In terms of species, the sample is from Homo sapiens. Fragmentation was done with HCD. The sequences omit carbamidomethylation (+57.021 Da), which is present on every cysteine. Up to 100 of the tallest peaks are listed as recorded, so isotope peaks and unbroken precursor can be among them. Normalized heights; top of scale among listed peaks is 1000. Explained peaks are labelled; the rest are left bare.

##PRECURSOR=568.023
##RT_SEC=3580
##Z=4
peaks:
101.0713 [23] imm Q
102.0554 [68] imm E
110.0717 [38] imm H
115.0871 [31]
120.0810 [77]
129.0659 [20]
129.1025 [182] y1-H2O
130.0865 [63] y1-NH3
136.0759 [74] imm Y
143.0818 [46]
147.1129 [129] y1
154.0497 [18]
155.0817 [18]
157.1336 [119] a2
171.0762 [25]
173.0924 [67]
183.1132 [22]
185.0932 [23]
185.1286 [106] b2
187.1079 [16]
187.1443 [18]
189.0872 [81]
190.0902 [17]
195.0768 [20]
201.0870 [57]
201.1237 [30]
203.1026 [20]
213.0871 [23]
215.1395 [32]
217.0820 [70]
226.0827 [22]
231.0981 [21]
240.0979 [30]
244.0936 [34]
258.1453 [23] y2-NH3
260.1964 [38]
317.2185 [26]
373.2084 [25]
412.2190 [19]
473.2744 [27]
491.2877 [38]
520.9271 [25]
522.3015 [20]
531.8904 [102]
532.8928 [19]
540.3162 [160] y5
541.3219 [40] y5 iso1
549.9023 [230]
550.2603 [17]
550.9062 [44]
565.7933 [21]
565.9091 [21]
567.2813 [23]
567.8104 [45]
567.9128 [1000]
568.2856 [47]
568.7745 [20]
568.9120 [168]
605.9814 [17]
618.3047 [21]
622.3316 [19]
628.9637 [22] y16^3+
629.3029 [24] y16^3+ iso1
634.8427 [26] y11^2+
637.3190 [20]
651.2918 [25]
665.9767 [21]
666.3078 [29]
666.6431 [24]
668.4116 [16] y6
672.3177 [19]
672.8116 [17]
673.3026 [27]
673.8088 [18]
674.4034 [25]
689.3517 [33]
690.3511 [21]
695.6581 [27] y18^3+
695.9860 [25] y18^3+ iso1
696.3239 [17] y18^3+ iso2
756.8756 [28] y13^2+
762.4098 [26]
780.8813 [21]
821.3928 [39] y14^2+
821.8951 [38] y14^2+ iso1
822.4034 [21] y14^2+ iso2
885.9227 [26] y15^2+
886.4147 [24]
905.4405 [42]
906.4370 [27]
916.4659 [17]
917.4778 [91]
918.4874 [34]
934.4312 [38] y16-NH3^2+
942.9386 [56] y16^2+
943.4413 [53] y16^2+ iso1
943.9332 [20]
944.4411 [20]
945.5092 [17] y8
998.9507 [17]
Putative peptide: IAAENEEDEHSVNYKPPAQK
ID confidence: high
Modified residues: none
Monoisotopic mass: 2268.0659 Da
Backbone bonds with an ion: 10 of 19
Source protein: Rho GDP-dissociation inhibitor 1 (ARHGDIA, P52565)
Taxon: Homo sapiens
Residues the ladder does not order: I1-A2, A3-E4, D8-E9, H10-V12, N13-Y14, P16-Q19